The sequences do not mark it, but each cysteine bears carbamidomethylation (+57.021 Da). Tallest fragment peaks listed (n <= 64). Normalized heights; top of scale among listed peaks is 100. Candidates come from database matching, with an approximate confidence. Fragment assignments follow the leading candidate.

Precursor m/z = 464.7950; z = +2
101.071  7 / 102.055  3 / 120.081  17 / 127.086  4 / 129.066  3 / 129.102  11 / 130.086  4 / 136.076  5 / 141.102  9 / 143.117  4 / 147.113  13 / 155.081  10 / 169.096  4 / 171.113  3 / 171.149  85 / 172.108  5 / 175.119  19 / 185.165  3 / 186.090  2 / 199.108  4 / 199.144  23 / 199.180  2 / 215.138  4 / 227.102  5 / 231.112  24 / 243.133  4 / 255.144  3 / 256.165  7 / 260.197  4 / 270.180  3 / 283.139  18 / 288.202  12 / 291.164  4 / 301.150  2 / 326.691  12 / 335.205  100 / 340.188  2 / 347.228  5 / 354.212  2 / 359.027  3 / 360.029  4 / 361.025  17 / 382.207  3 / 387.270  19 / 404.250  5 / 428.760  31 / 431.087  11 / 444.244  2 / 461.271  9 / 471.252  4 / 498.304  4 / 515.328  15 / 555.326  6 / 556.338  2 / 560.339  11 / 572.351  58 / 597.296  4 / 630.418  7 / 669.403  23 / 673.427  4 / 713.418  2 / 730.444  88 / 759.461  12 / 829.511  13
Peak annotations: y1-H2O at 129.102, y1-NH3 at 130.086, y1 at 147.113, a2 at 171.149, b2 at 199.144, b3 at 256.165, y2 at 260.197, VGL internal at 270.180, VNS-H2O internal at 283.139, VNS internal at 301.150, y3 at 347.228, y4-NH3 at 444.244, y4 at 461.271, y5 at 560.339, y6 at 673.427, y7-NH3 at 713.418, y7 at 730.444, y8 at 829.511
Top candidate: VVGLVNSLK
Conf.: high
Not ruled out: none found
Elemental formula: C42H77N11O12
Calculated monoisotopic mass: 927.5753 Da
Bond coverage: 8 of 8
Neutral mass: 927.575 Da
Order taken from the database: none
Probably mixed in: APELLLGSK/2 at m/z 464.28, with b2 at 169.096, y3 at 291.164, y4 at 404.250, y6 at 630.418, y7 at 759.461

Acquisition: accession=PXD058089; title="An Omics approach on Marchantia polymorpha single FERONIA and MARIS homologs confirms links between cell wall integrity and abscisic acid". The sample was prepared from Marchantia polymorpha. Recorded for this sample: run type: fraction series; material: thallus with rhizoids; pooled conditions: Tak-1, Tak-2, Mpfer-1, Mpmri-1; extract: strong cation exchange fractionation; fraction: SCX fraction 6. Protease for the digest: trypsin. Data were collected with HCD fragmentation on Q Exactive Plus.